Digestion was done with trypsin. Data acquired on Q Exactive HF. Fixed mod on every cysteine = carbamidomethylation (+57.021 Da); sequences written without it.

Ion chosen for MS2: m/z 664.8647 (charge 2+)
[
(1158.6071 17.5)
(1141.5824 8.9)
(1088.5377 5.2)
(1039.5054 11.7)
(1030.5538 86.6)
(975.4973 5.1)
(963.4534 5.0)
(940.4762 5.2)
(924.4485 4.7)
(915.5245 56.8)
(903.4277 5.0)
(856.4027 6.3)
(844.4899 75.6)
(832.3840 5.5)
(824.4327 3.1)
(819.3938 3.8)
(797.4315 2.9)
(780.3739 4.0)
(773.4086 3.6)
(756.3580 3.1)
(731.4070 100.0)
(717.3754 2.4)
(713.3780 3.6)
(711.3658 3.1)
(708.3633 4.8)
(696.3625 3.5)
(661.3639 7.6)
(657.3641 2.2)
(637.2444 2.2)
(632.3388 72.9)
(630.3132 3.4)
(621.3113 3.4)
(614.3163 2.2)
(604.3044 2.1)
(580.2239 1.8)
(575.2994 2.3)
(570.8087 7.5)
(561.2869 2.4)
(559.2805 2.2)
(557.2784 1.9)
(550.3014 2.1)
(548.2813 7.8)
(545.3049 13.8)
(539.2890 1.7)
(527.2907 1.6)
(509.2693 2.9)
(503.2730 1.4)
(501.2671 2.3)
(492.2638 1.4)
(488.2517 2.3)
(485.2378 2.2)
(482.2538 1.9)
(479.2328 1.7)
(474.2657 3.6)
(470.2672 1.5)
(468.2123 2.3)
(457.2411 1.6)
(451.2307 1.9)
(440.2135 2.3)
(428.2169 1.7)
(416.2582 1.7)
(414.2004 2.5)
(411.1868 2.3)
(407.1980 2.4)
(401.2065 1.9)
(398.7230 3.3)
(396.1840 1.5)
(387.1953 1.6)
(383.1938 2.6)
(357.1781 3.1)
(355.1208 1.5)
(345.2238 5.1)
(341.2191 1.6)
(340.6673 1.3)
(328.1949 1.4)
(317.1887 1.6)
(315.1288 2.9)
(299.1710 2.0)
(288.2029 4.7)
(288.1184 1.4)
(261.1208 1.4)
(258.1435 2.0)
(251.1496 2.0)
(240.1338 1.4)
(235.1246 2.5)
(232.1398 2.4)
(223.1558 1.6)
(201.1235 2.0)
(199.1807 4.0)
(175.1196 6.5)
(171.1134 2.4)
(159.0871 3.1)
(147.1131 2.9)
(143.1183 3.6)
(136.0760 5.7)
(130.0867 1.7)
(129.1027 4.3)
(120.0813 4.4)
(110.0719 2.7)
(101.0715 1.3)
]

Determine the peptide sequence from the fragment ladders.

The precursor at m/z 664.8647, charge 2+, has a neutral mass of 1327.715 Da.

Stepping through the y ions from the C-terminus, beginning from water plus a proton (19.018):
y1 175.1196: +156.1018 = R
y2 232.1398: +57.0202 = G
y3 345.2238: +113.0840 = L/I
y4 474.2657: +129.0419 = E
y5 545.3049: +71.0392 = A
y6 632.3388: +87.0339 = S
y7 731.4070: +99.0682 = V
y8 844.4899: +113.0829 = L/I
y9 915.5245: +71.0346 = A
y10 1030.5538: +115.0293 = D
y11 1158.6071: +128.0533 = Q
From the last y ion to the whole peptide (MH+): 170.12 = possibly A + V, or G + L/I

b fragments, read from the N-terminus, starting with one proton (1.007):
b2 171.1134: +170.1061 = possibly A + V, or G + L/I
b3 299.1710: +128.0576 = Q
b4 414.2004: +115.0294 = D
b5 485.2378: +71.0374 = A

So far the sequence reads [170.1061 Da]QDALVSAELGR, with masses in place of the unread parts. Any L could be I.

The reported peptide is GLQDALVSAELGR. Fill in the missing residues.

170.1061: GL, 170.106 by calculation
Calculated mass 1327.710 Da; observed 1327.715 Da.

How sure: 99%
Identified fragments:
- immonium Q, 101.07
- a2, 143.12
- b2, 171.11
- y1, 175.12
- y2, 232.14
- int. VSA-H2O, 240.13
- int. VSA, 258.14
- int. SAE, 288.12
- b3, 299.17
- int. QDA, 315.13
- y3-NH3, 328.19
- y3, 345.22
- int. LQD, 357.18
- b4-H2O, 396.18
- int. SAEL, 401.21
- b4, 414.20
- int. LQDA, 428.22
- y4-NH3, 457.24
- b5-NH3, 468.21
- y4, 474.27
- b5, 485.24
- y5-H2O, 527.29
- y5, 545.30
- y11-H2O++, 570.81
- y6-H2O, 614.32
- y6, 632.34
- y7, 731.41
- y8, 844.49
- y9, 915.52
- y10, 1030.55
- y11-NH3, 1141.58
- y11, 1158.61